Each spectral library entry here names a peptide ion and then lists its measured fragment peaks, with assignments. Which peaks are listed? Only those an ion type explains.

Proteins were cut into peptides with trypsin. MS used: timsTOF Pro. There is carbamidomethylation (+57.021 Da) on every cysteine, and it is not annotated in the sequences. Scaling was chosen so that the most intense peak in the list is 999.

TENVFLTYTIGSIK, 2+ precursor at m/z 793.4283
231.096 43 b2
244.090 36 internal-EN
345.138 536 b3
347.224 38 y3
361.184 71 internal-NVF
404.248 143 y4
416.213 170 a4
444.206 310 b4
517.331 163 y5
563.278 44 a5
591.276 139 b5
618.380 256 y6
687.338 37 b6-NH3
704.356 48 b6
781.443 342 y7
882.490 794 y8
977.564 41 y9-H2O
995.574 732 y9
1124.633 63 y10-H2O
1142.642 999 y10
1241.708 106 y11
1355.752 34 y12
ID confidence: 0.99